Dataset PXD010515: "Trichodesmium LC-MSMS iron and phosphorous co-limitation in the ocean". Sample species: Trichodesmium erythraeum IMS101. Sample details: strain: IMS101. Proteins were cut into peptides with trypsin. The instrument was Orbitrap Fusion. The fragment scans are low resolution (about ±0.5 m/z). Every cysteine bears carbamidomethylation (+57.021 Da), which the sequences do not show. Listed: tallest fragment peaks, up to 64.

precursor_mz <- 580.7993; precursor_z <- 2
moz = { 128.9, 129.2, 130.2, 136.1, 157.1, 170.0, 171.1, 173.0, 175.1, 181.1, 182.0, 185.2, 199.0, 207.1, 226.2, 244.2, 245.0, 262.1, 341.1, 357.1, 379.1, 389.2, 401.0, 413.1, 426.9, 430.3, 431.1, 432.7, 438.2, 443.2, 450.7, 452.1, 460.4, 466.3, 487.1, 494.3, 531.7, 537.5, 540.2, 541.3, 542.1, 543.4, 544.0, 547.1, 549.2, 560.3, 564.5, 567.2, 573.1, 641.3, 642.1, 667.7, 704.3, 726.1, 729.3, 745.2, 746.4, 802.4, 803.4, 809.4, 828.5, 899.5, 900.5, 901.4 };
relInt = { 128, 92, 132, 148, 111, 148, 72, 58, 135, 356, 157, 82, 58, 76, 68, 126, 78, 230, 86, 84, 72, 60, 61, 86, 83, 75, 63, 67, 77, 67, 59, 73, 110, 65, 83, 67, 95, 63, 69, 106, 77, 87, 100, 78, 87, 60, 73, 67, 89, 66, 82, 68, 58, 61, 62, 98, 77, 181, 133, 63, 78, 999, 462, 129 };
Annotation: y1+ +R (175.1); y4+ +AIA (430.3); y5+ +I (543.4); y8+ +GAM (802.4); y9+ +P (899.5); b2+ +NM[+15.9949] (262.1); b5+ +PGA (487.1); y1-H2O+ (157.1); y4-NH3+ (413.1); b3-H2O+ (341.1); y9+ 13C (900.5)
Proposed peptide: NM[+15.9949]PGAMIAIAR
Reliability: 0.99
PTMs: oxidation on M2
Formula: C48H85N15O14S2
Error: -0.1 ppm
Intensity explained: 35%
Backbone bonds with an ion: 6 of 10
Taxon: Trichodesmium erythraeum
Precursor neutral mass: 1159.584 Da
Order not fixed by the main ion series: N1-M2, G4-A5, A8-A10